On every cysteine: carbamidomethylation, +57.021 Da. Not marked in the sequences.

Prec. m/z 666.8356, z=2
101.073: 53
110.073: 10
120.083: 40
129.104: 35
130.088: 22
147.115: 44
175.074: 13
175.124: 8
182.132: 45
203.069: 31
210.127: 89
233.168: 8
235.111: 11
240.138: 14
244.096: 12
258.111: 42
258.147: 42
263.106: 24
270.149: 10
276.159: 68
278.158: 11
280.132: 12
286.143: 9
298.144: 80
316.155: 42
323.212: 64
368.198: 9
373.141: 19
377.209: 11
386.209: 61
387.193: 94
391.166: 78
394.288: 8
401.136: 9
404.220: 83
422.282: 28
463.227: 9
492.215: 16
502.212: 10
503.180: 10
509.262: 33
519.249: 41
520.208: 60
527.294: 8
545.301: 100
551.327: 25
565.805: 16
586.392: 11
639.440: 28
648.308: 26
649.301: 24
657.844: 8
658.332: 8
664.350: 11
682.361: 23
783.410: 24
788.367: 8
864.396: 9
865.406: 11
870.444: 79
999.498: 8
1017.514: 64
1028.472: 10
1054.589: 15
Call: DSLFSTHPATEK
Posterior probability: 99%
Theoretical neutral mass: 1331.6357 Da
Precursor error: +15.7 ppm
Share of listed intensity explained: 43%
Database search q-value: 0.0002
Protein match: Protease HtpX homolog (htpX, A0A2R7ZVQ0)
Protein's organism: Carnobacterium divergens
Measured neutral mass: 1331.657 Da
Order not shown by the fragments: D1-S2, P8-A9
Ion assignments:
101.073: 53 n/a
110.073: 10 immonium H
120.083: 40 immonium F
129.104: 35 y(1)-H2O
130.088: 22 y(1)-NH3
147.115: 44 y(1)
175.074: 13 a(2)
175.124: 8 n/a
182.132: 45 n/a
203.069: 31 b(2)
210.127: 89 n/a
233.168: 8 n/a
235.111: 11 int. FS
240.138: 14 n/a
244.096: 12 n/a
258.111: 42 n/a
258.147: 42 y(2)-H2O
263.106: 24 n/a
270.149: 10 int. PAT
276.159: 68 y(2)
278.158: 11 n/a
280.132: 12 n/a
286.143: 9 n/a
298.144: 80 b(3)-H2O
316.155: 42 b(3)
323.212: 64 n/a
368.198: 9 n/a
373.141: 19 n/a
377.209: 11 y(3)
386.209: 61 n/a
387.193: 94 n/a
391.166: 78 n/a
394.288: 8 n/a
401.136: 9 n/a
404.220: 83 n/a
422.282: 28 n/a
463.227: 9 b(4)
492.215: 16 n/a
502.212: 10 n/a
503.180: 10 n/a
509.262: 33 y(9)++
519.249: 41 n/a
520.208: 60 n/a
527.294: 8 y(5)-H2O
545.301: 100 y(5)
551.327: 25 n/a
565.805: 16 y(10)++
586.392: 11 n/a
639.440: 28 n/a
648.308: 26 n/a
649.301: 24 n/a
657.844: 8 n/a
658.332: 8 n/a
664.350: 11 y(6)-H2O
682.361: 23 y(6)
783.410: 24 y(7)
788.367: 8 b(7)
864.396: 9 n/a
865.406: 11 n/a
870.444: 79 y(8)
999.498: 8 y(9)-H2O
1017.514: 64 y(9)
1028.472: 10 n/a
1054.589: 15 n/a

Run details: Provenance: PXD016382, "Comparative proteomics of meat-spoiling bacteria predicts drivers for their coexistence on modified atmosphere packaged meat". Digestion of the proteins employed trypsin. Peptides were fragmented with HCD and the spectra were recorded on Q Exactive HF-X.